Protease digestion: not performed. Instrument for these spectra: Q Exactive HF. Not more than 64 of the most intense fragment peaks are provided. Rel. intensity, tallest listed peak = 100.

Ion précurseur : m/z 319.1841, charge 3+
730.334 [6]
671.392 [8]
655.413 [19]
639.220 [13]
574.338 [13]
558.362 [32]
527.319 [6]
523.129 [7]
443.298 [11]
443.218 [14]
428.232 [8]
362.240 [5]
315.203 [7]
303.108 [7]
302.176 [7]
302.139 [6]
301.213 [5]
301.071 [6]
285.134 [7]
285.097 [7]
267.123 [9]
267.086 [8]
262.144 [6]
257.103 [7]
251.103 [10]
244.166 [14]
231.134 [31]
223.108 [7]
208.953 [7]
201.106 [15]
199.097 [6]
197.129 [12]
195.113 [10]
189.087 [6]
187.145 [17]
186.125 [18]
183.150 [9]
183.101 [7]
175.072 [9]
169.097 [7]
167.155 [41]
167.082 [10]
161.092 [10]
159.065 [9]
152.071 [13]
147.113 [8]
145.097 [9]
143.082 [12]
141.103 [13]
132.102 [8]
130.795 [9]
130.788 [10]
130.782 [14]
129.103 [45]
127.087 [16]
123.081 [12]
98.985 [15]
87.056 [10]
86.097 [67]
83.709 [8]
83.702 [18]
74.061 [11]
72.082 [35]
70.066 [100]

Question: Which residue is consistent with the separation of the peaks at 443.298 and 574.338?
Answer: The interval measures 131.040 and matches methionine (M), residue mass 131.040.

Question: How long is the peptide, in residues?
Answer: It contains 9 residues.

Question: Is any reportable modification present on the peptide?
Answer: Modifications to report: none.

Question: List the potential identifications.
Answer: NVAPMKAPK
Estimated confidence: 0.99

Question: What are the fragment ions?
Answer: imm(P) (70.066), imm(V) (72.082), y1²⁺ (74.061), a1 (87.056), y1-H2O (129.103), y1 (147.113), a2 (186.125), y2 (244.166), y3 (315.203), int APMK (428.232), y4 (443.298), y5 (574.338), y6 (671.392)